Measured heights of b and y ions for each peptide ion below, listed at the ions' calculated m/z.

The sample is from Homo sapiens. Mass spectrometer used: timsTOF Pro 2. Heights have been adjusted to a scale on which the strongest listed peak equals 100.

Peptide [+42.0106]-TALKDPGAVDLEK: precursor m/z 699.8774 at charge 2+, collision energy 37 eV
328.187	70	b_3+
603.335	83	y_5+
668.361	92	b_6+
796.420	100	b_8+
1071.568	94	y_10+
1252.642	59	b_12+

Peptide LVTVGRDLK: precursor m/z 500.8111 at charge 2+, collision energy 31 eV
260.197	18	y_2+
375.224	62	y_3+
531.325	35	y_4+
588.346	100	y_5+
626.398	43	b_6+
687.415	35	y_6+
741.425	68	b_7+
788.462	69	y_7+
854.509	51	b_8+
887.531	27	y_8+

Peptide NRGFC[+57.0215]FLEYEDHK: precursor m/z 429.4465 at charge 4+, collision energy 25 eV
328.173	71	b_3+
475.241	67	b_4+
528.241	100	y_4+
691.305	67	y_5+
716.304	72	b_11++
820.347	79	y_6+
933.431	59	y_7+

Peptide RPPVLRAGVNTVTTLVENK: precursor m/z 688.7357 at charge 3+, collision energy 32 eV
261.156	78	y_2+
489.267	21	y_4+
673.370	74	y_13++
703.398	30	y_6+
719.468	33	b_6+
731.928	44	b_14++
788.470	94	b_15++
838.004	100	b_16++
902.526	82	b_17++
903.515	46	y_8+
954.549	42	y_18++
959.547	73	b_18++

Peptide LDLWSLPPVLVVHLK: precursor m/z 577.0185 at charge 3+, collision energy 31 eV
229.118	34	b_2+
342.202	47	b_3+
452.803	19	y_8++
496.324	12	y_4+
501.329	100	y_9++
528.282	8	b_4+
557.871	17	y_10++
595.393	15	y_5+
615.314	40	b_5+
694.427	17	y_12++
708.477	32	y_6+
728.398	16	b_6+
807.545	13	y_7+
825.451	11	b_7+
904.598	11	y_8+
1001.651	35	y_9+
1114.735	4	y_10+
1201.767	7	y_11+

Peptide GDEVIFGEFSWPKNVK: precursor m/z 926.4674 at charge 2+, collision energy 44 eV
302.098	30	b_3+
401.167	75	b_4+
488.319	31	y_4+
514.251	53	b_5+
585.372	100	y_5+
661.319	62	b_6+
718.341	24	b_7+
771.451	41	y_6+
847.383	36	b_8+
858.483	51	y_7+
1005.552	10	y_8+
1134.594	26	y_9+
1191.616	38	y_10+
1338.684	32	y_11+
1451.768	25	y_12+
1606.754	25	b_14+

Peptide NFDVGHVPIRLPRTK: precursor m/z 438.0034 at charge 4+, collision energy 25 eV
490.822	100	y_8++
501.314	61	y_4+
540.356	84	y_9++
608.885	82	y_10++
637.396	69	y_11++
686.930	42	y_12++

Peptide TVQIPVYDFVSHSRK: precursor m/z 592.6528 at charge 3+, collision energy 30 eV
329.182	16	b_3+
390.246	16	y_3+
442.266	17	b_4+
527.305	15	y_4+
569.786	14	y_9++
614.337	9	y_5+
619.320	18	y_10++
667.846	100	y_11++
713.405	5	y_6+
724.388	14	y_12++
788.418	58	y_13++
860.474	15	y_7+
975.501	17	y_8+
1138.564	15	y_9+
1237.632	10	y_10+
1334.685	8	y_11+

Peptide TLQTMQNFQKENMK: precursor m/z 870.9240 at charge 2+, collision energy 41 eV
392.196	100	y_3+
444.245	61	b_4+
521.239	27	y_4+
649.334	70	y_5+
703.344	69	b_6+
777.392	75	y_6+
924.461	19	y_7+
1038.504	51	y_8+
1166.562	38	y_9+
1297.603	48	y_10+
1526.709	27	y_12+

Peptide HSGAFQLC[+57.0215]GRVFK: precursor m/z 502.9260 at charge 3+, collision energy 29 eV
225.098	57	b_2+
250.616	49	b_5++
294.181	37	y_2+
353.157	54	b_4+
393.250	53	y_3+
500.225	43	b_5+
504.276	45	y_8++
557.764	54	b_10++
577.811	52	y_9++
606.372	100	y_5+
607.298	51	b_11++
613.329	23	y_10++
628.284	49	b_6+
641.840	46	y_11++
680.833	62	b_12++
685.356	53	y_12++
741.368	51	b_7+
766.403	82	y_6+
879.487	57	y_7+
1007.545	28	y_8+

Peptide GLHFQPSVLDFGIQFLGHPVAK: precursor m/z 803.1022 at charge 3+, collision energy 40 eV
308.172	100	b_3+
340.679	93	b_6++
384.195	69	b_7++
414.271	49	y_4+
455.240	50	b_4+
490.272	76	b_9++
583.299	41	b_5+
608.352	7	y_6+
649.830	49	b_12++
657.372	47	y_12++
721.436	30	y_7+
767.383	35	b_7+
864.478	80	y_16++
866.452	15	b_8+
868.504	55	y_8+
900.478	79	b_16++
979.536	49	b_9+
996.562	50	y_9+
997.518	27	b_18++
1094.563	50	b_10+
1095.578	12	b_20++
1166.668	28	y_11+
1298.653	34	b_12+
1411.737	41	b_13+
1539.795	39	b_14+

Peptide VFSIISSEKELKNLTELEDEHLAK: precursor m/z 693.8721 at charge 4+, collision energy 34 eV
247.144	100	b_2+
331.234	29	y_3+
334.176	65	b_3+
421.206	65	y_7++
468.293	27	y_4+
560.344	50	b_5+
592.793	41	y_10++
597.336	35	y_5+
649.335	64	y_11++
706.357	51	y_12++
712.362	71	y_6+
738.409	92	b_13++
770.404	70	y_13++
794.951	46	b_14++
826.946	73	y_14++
841.405	51	y_7+
863.451	25	b_8+
909.996	59	b_16++
954.489	32	y_8+
955.515	76	y_16++
1063.552	47	y_18++
1083.532	39	y_9+
1088.573	45	b_19++
1107.068	30	y_19++
1120.589	26	b_10+
1153.094	43	b_20++
1163.610	49	y_20++
1184.579	54	y_10+
1297.663	69	y_11+
1313.684	36	b_23++

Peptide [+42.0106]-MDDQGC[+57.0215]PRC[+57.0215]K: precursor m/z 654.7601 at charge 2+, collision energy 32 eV
289.085	100	b_2+
532.171	61	b_4+
560.297	19	y_4+
589.192	61	b_5+
720.328	69	y_5+
749.223	52	b_6+
777.349	54	y_6+
905.408	43	y_7+
1002.377	40	b_8+
1135.462	73	y_9+
1162.407	44	b_9+